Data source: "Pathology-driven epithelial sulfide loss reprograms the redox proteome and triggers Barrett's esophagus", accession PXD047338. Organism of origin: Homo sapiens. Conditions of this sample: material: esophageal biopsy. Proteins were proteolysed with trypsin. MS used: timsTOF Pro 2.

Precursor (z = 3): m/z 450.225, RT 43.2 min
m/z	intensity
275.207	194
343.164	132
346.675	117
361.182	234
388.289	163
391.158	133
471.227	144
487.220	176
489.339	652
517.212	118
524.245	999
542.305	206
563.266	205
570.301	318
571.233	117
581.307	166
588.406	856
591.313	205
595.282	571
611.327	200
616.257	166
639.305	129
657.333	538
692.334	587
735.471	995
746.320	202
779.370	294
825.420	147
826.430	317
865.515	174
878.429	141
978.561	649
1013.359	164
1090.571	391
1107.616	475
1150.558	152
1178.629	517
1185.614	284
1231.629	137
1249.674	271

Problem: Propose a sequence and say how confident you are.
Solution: YGLHVSPAYEGR (99%)

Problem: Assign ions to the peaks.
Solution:
ion	m/z
y3	361.182
y4	524.245
y5	595.282
y6	692.334
y6++	346.675
y7	779.370
y8	878.429
y11	1185.614
b4	471.227
b5	570.301
b6	657.333
b8	825.420
a5	542.305